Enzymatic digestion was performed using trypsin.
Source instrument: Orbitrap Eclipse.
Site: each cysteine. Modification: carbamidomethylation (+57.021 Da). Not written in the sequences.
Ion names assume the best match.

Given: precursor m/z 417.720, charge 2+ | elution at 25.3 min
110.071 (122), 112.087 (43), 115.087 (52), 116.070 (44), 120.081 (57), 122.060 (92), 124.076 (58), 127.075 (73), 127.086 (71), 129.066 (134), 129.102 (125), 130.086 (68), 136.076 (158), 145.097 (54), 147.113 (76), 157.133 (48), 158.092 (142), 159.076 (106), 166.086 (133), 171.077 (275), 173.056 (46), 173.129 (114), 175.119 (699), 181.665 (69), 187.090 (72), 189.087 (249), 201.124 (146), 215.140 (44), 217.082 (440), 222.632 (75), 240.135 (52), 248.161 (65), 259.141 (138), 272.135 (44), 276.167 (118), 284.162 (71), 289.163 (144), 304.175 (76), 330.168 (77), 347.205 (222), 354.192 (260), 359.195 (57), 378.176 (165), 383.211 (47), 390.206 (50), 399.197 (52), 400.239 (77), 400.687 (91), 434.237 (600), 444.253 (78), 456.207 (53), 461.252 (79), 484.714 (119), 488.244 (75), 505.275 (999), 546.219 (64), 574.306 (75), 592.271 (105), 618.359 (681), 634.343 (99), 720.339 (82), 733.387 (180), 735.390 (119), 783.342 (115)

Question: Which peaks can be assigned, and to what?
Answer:
- 175.119: y(1) +R
- 276.167: y(2) +T
- 434.237: y(4) +GT
- 505.275: y(5) +A
- 618.359: y(6) +L
- 733.387: y(7) +D
- 217.082: b(2) +TD
- 330.168: b(3) +L
- 158.092: y(1)-NH3
- 259.141: y(2)-NH3
- 488.244: y(5)-NH3
- 189.087: a(2)
- 129.066: internal AG
- 159.076: internal GT
- 112.087: imm R-NH3

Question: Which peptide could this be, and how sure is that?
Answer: TDLAGTTR
Est. probability: 99%